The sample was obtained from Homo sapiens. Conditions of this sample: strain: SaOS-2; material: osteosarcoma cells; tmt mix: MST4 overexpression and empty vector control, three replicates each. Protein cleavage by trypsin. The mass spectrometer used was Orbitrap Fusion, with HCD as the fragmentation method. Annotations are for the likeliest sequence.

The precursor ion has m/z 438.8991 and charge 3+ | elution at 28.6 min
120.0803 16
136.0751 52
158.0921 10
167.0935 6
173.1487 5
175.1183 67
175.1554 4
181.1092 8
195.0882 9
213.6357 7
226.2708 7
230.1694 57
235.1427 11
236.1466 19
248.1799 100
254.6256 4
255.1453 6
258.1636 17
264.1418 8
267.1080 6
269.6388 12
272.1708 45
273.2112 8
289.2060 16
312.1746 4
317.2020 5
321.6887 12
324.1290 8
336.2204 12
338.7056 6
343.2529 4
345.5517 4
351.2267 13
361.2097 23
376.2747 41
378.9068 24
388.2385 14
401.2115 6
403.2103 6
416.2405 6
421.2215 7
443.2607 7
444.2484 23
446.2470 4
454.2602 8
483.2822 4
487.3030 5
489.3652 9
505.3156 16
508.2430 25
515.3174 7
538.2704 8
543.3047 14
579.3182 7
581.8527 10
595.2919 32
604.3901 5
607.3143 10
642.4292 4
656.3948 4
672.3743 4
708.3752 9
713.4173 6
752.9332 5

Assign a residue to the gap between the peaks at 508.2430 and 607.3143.
The distance between the peaks is 99.0713, which fits the residue mass of valine (V), 99.0684.

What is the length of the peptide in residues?
Peptide length = 9 residues.

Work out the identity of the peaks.
175.1183 → y1
230.1694 → tag ion
272.1708 → y2
595.2919 → y5
508.2430 → b2
361.2097 → b1
444.2484 → b2-CH4SO
269.6388 → y4^2
158.0921 → y1-NH3
607.3143 → b3
708.3752 → y6
324.1290 → GHE internal
538.2704 → y4
579.3182 → a3
255.1453 → y2-NH3
401.2115 → y3
713.4173 → b5-CH4SO
656.3948 → b4-CH4SO

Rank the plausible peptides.
(+229.16)-MM(+15.99)VLGHEPR
Estimated probability: 0.98
Could also be: n/a

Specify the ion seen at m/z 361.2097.
Peak at m/z 361.2097, assigned b1: the first residue (M), charge 1+.

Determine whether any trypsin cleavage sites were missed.
The peptide contains none.

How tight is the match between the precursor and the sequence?
m/z calculated: 438.9002. Resulting error: -2.5 ppm.

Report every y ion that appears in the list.
y1, y2, y3, y4, y5 and y6.